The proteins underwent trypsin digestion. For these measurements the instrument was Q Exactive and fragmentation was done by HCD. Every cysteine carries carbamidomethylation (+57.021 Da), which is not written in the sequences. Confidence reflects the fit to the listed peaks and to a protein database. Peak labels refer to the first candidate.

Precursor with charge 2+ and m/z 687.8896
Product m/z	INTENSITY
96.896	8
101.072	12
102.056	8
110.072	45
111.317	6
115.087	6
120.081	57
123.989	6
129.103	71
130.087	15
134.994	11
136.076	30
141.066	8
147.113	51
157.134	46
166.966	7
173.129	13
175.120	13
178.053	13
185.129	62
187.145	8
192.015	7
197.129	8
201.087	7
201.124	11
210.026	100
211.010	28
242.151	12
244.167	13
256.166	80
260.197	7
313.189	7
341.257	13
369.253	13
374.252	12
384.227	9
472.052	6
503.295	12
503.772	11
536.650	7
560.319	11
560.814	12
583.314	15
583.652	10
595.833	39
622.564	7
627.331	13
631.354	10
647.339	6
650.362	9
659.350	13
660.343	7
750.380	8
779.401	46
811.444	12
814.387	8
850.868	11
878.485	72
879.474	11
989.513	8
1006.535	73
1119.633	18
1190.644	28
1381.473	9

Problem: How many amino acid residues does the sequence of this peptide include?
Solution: Residue count: 12.

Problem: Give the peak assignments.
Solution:
147.113 y1 +K
374.252 y3 +RA
503.295 y4 +E
650.362 y5 +F
779.401 y6 +E
878.485 y7 +V
1006.535 y8 +Q
503.772 y8++
1119.633 y9 +L
560.319 y9++
1190.644 y10 +A
595.833 y10++
631.354 y11++ +A
185.129 b2 +IA
256.166 b3 +A
369.253 b4 +L
129.103 y1-H2O
130.087 y1-NH3
201.124 y2-NH3
989.513 y8-NH3
157.134 a2
341.257 a4
242.151 internal-LQ
313.189 internal-ALQ
384.227 internal-AALQ
101.072 imm. Q
102.056 imm. E
120.081 imm. F

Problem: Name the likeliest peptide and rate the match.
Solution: IAALQVEFERAK
Chance of being right: 0.99

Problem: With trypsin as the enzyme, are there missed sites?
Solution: Cleavage was missed after R10, for a total of 1.

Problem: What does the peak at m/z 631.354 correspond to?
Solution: That's y11++ at m/z 631.354, in other words the last 11 residues (AALQVEFERAK), charge 2+.

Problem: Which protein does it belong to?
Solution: Peroxisomal targeting signal 1 receptor (Pex5, O09012), residues 269 to 280.

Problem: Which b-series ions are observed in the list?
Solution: b2, b3 and b4.